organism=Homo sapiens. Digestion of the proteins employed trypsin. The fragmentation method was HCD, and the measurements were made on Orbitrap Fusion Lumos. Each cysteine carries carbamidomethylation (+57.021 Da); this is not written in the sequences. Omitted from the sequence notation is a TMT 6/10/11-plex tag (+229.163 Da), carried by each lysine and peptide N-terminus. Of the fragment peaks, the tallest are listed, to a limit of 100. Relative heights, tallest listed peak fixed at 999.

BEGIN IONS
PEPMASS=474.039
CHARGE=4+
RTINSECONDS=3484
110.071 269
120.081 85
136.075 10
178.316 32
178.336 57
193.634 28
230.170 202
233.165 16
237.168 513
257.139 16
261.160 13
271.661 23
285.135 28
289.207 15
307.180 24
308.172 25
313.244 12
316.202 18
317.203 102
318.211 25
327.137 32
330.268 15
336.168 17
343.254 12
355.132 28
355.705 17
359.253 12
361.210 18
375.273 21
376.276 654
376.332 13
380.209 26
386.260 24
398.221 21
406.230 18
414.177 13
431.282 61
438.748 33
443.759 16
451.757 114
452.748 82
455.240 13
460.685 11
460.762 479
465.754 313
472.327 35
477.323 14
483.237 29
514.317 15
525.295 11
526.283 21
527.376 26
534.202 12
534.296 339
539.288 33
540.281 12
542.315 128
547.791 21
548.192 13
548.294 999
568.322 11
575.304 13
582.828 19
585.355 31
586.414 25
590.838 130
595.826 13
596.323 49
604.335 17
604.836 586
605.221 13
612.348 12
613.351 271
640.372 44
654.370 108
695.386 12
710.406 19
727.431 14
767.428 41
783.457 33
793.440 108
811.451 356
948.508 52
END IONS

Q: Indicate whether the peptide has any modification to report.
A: Modifications to report: none.

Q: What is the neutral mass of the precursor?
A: Using (m/z − 1.00728) × 4, the mass is 1892.127 Da.

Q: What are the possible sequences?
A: SPQAPTHFLVIPK
Conf.: very strong

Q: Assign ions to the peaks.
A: y(1) (376.276), y(2)^2 (237.168), y(3) (586.414), b(1) (317.203), b(3) (542.315), b(4) (613.351), b(5) (710.406), b(6) (811.451), b(7) (948.508), b(8)^2 (548.294), b(9)^2 (604.836), b(10)^2 (654.370), y(1)-NH3 (359.253), b(4)-NH3 (596.323), b(6)-H2O (793.440), b(7)-H2O^2 (465.754), b(8)-H2O^2 (539.288), b(9)-H2O^2 (595.826), a(1) (289.207), a(2) (386.260), a(3) (514.317), a(4) (585.355), a(6) (783.457), internal FL-CO (233.165), internal HF-CO (257.139), internal FL (261.160), internal HF (285.135), internal PTH (336.168), internal HFL (398.221), internal PTHF (483.237), internal PTHFLV (695.386), immonium H (110.071), immonium F (120.081), intact tag (230.170)

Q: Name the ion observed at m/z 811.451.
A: m/z 811.451 is identified as b(6), representing the first 6 residues (SPQAPT), charge 1+.

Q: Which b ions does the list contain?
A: b1, b3, b4, b5, b6, b7, b8, b9 and b10.

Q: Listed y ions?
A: y1, y2 and y3.

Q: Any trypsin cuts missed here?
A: No, none.